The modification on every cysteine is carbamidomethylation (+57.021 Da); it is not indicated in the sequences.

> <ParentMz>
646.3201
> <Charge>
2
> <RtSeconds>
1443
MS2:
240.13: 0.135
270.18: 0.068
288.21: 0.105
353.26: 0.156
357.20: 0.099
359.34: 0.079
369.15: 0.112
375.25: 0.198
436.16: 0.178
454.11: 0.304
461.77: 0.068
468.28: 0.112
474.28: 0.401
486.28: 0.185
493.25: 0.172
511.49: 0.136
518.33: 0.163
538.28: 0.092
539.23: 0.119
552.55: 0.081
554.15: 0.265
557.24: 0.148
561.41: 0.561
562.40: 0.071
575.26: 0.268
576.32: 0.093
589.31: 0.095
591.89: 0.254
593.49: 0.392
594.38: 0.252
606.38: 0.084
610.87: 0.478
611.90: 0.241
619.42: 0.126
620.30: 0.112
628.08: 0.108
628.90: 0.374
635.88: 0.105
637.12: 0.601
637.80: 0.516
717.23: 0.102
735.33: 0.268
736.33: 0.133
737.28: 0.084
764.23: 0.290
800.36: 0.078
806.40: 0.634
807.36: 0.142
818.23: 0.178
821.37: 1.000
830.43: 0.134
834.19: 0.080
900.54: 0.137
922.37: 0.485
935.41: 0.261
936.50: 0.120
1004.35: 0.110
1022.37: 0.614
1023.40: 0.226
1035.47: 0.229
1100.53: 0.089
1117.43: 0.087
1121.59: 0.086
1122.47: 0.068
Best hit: VAVSEACTN(+0.98)ALR, 98%
Mods: deamidation on N9 | Calculated mass: 1290.6238 Da | Precursor mass error: +1.4 ppm | Explained intensity: 43% | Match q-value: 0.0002 | Observed mass: 1290.626 Da
Marked peaks: 288.21 y2 | 474.28 y4 | 575.26 y5 | 735.33 y6 | 806.40 y7 | 935.41 y8 | 1022.37 y9 | 1121.59 y10 | 561.41 y10++ | 357.20 b4 | 486.28 b5 | 557.24 b6 | 717.23 b7 | 818.23 b8 | 1004.35 b10 | 1117.43 b11 | 468.28 b5-H2O | 539.23 b6-H2O | 800.36 b8-H2O | 1100.53 b11-NH3 | 637.12 prec-H2O++ | 576.32 y5 isotope | 736.33 y6 isotope | 807.36 y7 isotope | 936.50 y8 isotope | 1023.40 y9 isotope | 1122.47 y10 isotope

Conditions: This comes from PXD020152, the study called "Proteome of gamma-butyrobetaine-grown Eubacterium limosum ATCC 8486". In terms of species, the sample is from Eubacterium limosum. Sample details: strain: ATCC 8486; genome: CP019962.1; material: cells; treatment: gamma-butyrobetaine as growth substrate; dose: 50 mM; medium: defined anaerobic low salt medium. Peptides were generated by digestion with trypsin. Mass spectrometer used: Orbitrap Fusion. Fragments were measured at unit resolution, so match them within 0.5 m/z.